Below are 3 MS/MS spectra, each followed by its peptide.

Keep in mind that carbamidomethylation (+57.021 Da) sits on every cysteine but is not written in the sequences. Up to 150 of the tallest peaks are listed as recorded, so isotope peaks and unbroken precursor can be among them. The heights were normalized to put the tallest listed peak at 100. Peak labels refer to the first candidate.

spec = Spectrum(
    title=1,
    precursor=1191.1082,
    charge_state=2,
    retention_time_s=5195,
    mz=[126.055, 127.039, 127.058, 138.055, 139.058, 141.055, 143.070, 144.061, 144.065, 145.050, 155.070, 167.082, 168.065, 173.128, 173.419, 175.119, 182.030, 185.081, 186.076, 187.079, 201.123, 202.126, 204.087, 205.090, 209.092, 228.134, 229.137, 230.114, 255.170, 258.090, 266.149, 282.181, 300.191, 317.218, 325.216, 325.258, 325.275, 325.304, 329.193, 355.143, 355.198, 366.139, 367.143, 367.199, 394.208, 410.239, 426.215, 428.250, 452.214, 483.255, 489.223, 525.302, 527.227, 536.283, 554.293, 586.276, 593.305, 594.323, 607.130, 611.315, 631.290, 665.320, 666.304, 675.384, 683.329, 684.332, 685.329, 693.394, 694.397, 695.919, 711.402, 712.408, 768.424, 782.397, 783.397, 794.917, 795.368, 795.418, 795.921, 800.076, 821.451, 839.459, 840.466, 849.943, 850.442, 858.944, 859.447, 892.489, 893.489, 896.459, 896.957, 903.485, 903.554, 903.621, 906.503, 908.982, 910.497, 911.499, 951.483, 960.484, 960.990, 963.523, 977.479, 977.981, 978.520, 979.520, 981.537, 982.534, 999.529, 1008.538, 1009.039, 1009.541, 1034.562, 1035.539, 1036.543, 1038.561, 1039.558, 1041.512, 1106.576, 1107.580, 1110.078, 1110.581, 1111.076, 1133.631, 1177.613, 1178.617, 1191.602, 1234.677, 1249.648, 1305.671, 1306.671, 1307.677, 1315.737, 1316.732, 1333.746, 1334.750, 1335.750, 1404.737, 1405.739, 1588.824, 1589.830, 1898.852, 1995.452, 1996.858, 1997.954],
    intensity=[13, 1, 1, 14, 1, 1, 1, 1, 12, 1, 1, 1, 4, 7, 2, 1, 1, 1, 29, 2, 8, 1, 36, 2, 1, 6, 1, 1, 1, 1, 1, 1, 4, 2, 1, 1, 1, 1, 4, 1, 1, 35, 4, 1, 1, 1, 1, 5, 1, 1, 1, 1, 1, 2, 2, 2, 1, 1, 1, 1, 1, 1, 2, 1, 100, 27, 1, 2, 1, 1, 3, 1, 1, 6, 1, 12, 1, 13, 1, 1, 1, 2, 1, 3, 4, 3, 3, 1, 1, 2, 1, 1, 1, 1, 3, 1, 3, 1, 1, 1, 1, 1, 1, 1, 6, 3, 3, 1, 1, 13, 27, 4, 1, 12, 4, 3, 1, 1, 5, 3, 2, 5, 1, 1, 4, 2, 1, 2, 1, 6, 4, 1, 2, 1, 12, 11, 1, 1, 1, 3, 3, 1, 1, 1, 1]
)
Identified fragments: 329.19: y3 +PGR, 586.28: y5 +PC, 683.33: y6 +P, 782.40: y7 +V, 978.52: y9 +PV, 1035.54: y10 +G, 1106.58: y11 +A, 1177.61: y12 +A, 1305.67: y14 +GA, 1588.82: y17 +PSV, 794.92: y17++, 858.94: y18++ +Q, 201.12: b2 +TV, 300.19: b3 +V, 428.25: b4 +Q, 711.40: b7 +PSV, 839.46: b9 +GA, 910.50: b10 +A, 981.54: b11 +A, 1038.56: b12 +G, 1234.68: b14 +PV, 1333.75: b15 +V, 666.30: y6-NH3, 849.94: y18-H2O++, 693.39: b7-H2O, 963.52: b11-H2O, 1315.74: b15-H2O, 173.13: a2, 138.06: HexNAc fragment oxonium, 144.07: HexNAc fragment oxonium, 168.07: HexNAc-2H2O oxonium, 186.08: HexNAc-H2O oxonium, 204.09: HexNAc oxonium, 366.14: HexHexNAc oxonium, 1008.54: Y0++, 1110.08: Y1++, 228.13: internal-VQ, 258.09: internal-PC, 355.14: internal-PPC, 483.26: internal-PSVGAA, 139.06: HexNAc fragment oxonium iso1, 187.08: HexNAc-H2O oxonium iso1, 202.13: b2 iso1, 205.09: HexNAc oxonium iso1, 229.14: internal-VQ iso1, 367.14: HexHexNAc oxonium iso1, 684.33: y6 iso1, 685.33: y6 iso2, 694.40: b7-H2O iso1, 712.41: b7 iso1, 783.40: y7 iso1, 795.42: y17++ iso1, 795.92: y17++ iso2, 840.47: b9 iso1, 850.44: y18-H2O++ iso1, 859.45: y18++ iso1, 911.50: b10 iso1, 979.52: y9 iso1, 982.53: b11 iso1, 1009.04: Y0++ iso1, 1009.54: Y0++ iso2, 1036.54: y10 iso1, 1039.56: b12 iso1, 1107.58: y11 iso1, 1110.58: Y1++ iso1, 1111.08: Y1++ iso2, 1178.62: y12 iso1, 1306.67: y14 iso1, 1307.68: y14 iso2, 1316.73: b15-H2O iso1, 1334.75: b15 iso1, 1335.75: b15 iso2, 1589.83: y17 iso1
Proposed peptide: TVVQPSVGAAAGPVVPPCPGR and O-linked sugar of composition HexNAc1Hex1 (+365.132 Da), position not fixed by the fragments
Confidence: highly likely
Other candidates: nothing close

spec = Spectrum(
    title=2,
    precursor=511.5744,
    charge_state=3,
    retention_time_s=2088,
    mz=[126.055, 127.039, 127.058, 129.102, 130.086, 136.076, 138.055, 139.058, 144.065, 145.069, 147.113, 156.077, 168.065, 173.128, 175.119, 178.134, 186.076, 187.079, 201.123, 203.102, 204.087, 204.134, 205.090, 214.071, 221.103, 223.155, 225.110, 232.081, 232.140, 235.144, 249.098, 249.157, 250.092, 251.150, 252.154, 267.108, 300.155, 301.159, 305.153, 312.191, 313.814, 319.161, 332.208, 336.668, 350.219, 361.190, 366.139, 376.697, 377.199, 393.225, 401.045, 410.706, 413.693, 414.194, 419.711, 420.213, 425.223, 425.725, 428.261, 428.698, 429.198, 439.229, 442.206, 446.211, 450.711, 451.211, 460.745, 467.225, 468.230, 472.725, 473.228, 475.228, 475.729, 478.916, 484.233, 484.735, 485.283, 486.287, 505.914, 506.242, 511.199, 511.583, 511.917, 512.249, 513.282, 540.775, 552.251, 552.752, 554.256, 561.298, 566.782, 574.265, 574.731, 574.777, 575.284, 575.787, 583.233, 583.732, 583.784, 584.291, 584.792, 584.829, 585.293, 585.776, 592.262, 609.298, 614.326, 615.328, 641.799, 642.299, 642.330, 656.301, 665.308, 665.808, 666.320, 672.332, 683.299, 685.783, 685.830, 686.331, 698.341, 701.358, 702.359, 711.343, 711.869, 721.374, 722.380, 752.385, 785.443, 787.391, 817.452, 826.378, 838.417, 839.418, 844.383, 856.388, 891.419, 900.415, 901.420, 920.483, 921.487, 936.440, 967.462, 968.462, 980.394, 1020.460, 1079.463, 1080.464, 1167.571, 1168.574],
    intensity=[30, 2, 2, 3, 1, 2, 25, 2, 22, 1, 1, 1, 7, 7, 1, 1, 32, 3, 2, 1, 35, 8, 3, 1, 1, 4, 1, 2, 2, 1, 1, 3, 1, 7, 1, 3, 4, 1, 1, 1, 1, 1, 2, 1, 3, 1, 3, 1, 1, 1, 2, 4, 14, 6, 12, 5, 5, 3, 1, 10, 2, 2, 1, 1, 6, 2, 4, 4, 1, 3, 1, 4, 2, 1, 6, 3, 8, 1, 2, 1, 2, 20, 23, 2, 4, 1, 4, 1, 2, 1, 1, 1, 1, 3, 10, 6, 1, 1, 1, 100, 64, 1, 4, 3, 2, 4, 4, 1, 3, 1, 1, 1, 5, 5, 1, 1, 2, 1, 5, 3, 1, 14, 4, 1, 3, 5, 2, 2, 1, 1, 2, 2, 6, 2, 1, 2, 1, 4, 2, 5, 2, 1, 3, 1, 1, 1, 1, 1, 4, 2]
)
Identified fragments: 175.12: y1 +R, 232.14: y2 +G, 428.26: y4 +PV, 485.28: y5 +G, 614.33: y6 +E, 701.36: y7 +S, 838.42: y8 +H, 419.71: y8++, 967.46: y9 +E, 484.23: y9++, 201.12: b2 +SL, 467.23: b4 +EH, 554.26: b5 +S, 683.30: b6 +E, 936.44: b9 +GPV, 410.71: y8-H2O++, 475.23: y9-H2O++, 173.13: a2, 439.23: a4, 138.06: HexNAc fragment oxonium, 144.07: HexNAc fragment oxonium, 168.07: HexNAc-2H2O oxonium, 186.08: HexNAc-H2O oxonium, 204.09: HexNAc oxonium, 366.14: HexHexNAc oxonium, 584.29: Y0++, 685.83: Y1++, 1167.57: Y0, 249.10: internal-EH-H2O, 267.11: internal-EH, 139.06: HexNAc fragment oxonium iso1, 145.07: HexNAc fragment oxonium iso1, 187.08: HexNAc-H2O oxonium iso1, 205.09: HexNAc oxonium iso1, 420.21: y8++ iso1, 468.23: b4 iso1, 475.73: y9-H2O++ iso1, 484.74: y9++ iso1, 486.29: y5 iso1, 584.79: Y0++ iso1, 585.29: Y0++ iso2, 615.33: y6 iso1, 686.33: Y1++ iso1, 702.36: y7 iso1, 839.42: y8 iso1, 968.46: y9 iso1, 1168.57: Y0 iso1
Proposed peptide: SLEHSEGPVGR, carrying O-linked sugar of composition HexNAc1Hex1 (+365.132 Da) at an undetermined site
Confidence: highly likely
Other candidates: nothing close

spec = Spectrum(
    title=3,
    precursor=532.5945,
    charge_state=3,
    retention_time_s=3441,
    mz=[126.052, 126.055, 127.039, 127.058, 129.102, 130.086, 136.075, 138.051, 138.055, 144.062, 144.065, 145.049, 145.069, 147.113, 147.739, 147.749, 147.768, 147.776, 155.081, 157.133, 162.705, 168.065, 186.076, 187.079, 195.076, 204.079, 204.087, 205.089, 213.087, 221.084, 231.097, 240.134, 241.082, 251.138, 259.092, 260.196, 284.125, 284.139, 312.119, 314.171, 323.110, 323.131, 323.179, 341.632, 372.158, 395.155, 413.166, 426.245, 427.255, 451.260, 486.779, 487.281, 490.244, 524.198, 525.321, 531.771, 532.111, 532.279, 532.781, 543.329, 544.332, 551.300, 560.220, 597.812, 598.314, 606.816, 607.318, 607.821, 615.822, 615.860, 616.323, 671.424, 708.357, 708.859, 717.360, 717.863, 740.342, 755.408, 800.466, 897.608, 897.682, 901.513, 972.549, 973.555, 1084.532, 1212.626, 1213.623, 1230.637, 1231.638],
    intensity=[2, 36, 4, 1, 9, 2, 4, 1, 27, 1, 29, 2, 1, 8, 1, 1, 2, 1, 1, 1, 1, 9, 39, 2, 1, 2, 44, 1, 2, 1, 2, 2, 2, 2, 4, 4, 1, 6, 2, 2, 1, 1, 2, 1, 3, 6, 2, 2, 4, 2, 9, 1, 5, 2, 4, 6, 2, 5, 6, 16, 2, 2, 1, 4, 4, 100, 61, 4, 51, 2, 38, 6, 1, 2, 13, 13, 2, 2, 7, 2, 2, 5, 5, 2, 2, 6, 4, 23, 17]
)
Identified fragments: 147.11: y1 +K, 260.20: y2 +L, 543.33: y4 +PW, 671.42: y5 +K, 800.47: y6 +E, 901.51: y7 +T, 451.26: y7++, 972.55: y8 +A, 486.78: y8++, 551.30: y9++ +E, 259.09: b2 +EE, 560.22: b5 +ATE, 1084.53: b9, 129.10: y1-H2O, 130.09: y1-NH3, 525.32: y4-H2O, 241.08: b2-H2O, 312.12: b3-H2O, 413.17: b4-H2O, 231.10: a2, 138.06: HexNAc fragment oxonium, 144.07: HexNAc fragment oxonium, 168.07: HexNAc-2H2O oxonium, 186.08: HexNAc-H2O oxonium, 204.09: HexNAc oxonium, 615.82: Y0++, 717.36: Y1++, 1230.64: Y0, 284.14: internal-PW, 145.07: HexNAc fragment oxonium iso1, 187.08: HexNAc-H2O oxonium iso1, 205.09: HexNAc oxonium iso1, 487.28: y8++ iso1, 544.33: y4 iso1, 616.32: Y0++ iso1, 717.86: Y1++ iso1, 973.56: y8 iso1, 1231.64: Y0 iso1
Proposed peptide: EEAT[Glycan:O-HexNAc1Hex1]EKPWLK
Confidence: highly likely
Other candidates: nothing close
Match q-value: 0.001 | Species: Homo sapiens

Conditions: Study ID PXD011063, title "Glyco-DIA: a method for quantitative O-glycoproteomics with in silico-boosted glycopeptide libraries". Species of origin: Homo sapiens. Experimental condition: material: serum; depletion: top 12 abundant proteins depleted; extract: Jacalin lectin enrichment (T/Tn glycopeptides), high-pH fractionated. Protease for the digest: trypsin. MS/MS on Orbitrap Fusion, fragmentation by HCD.